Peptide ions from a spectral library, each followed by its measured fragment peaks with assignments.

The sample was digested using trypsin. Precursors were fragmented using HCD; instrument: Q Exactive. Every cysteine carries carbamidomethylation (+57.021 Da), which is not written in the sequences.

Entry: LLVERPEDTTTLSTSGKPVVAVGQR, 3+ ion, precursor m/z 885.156
825.492 100 y8
879.485 19 parent-NH3^3
1368.734 13 b12
1010.611 12 y10
619.323 12 b11-H2O^2
1097.643 11 y11
879.152 11 parent-H2O^3
1700.869 10 b16
952.507 9 b8
186.123 9 int GK
1455.769 9 b13
851.479 9 y17^2
1255.647 8 b11
1285.726 8 y13
1198.691 7 y12
530.304 7 y5
1643.850 7 b15
813.401 6
1556.814 6 b14
273.155 6 int SGK
675.864 5 b12-H2O^2
227.175 5 b2
610.320 5
873.144 5
611.395 5
629.377 5 y6
1154.598 5 b10
953.559 5
643.370 5 y13^2
719.880 5 b13-NH3^2
360.197 5 y3
549.324 5 y11^2
870.477 4
1644.826 4
477.299 4 y9^2
812.888 4
461.234 4
1237.638 4 b11-H2O
734.385 4
1022.038 4 y20^2
How sure: confident

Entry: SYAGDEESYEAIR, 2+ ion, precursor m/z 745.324
223.108 100 a2
251.102 57 b2
1168.510 46 y10
1239.547 45 y11
738.377 30 y6
391.164 29
867.420 26 y7
996.462 20 y8
175.119 14 y1
322.139 13 b3
1111.488 12 y9
651.346 12 y5
136.076 11 Y immonium
359.240 10 y3
242.150 10
488.282 9 y4
355.234 8
244.092 7 int AGD
720.416 7
504.248 7
260.124 6
1088.533 6
185.165 6
213.160 5
288.203 5 y2
587.319 4
327.239 4
620.284 4
302.098 4 int GDE
373.136 4 int AGDE
849.442 3
178.086 3
245.076 3 int DE
360.711 3
120.081 3
524.300 3
575.286 3
476.178 3 b5-H2O
630.382 3
978.454 3 y8-H2O
How sure: confident